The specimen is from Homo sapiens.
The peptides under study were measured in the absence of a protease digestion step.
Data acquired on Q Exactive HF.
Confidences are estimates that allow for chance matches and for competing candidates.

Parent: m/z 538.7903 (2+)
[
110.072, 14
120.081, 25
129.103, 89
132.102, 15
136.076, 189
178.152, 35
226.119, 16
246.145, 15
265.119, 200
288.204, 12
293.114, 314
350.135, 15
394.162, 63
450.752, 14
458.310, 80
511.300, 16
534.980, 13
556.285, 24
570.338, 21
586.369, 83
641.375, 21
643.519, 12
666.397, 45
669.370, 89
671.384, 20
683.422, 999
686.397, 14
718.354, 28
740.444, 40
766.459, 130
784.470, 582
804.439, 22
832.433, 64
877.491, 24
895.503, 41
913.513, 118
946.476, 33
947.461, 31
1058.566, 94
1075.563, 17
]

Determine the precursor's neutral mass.
1075.566 Da, from (m/z − 1.00728) × 2.

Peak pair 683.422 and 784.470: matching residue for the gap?
Spacing 101.048 -> threonine (T), residue mass 101.048.

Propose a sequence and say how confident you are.
1. YETPQGLRI: firm

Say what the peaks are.
132.102	y1
136.076	imm. Y
226.119	internal-PQ
265.119	a2
288.204	y2
293.114	b2
394.162	b3
458.310	y4
586.369	y5
666.397	y6-NH3
683.422	y6
766.459	y7-H2O
784.470	y7
895.503	y8-H2O
913.513	y8

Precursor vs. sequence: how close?
Referenced to the computed m/z of 538.7904, the error is -0.2 ppm.

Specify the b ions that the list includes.
b2 and b3.

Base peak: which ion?
The peak at m/z 683.422 is the ion y6, which here means the last 6 residues (PQGLRI), charge 1+.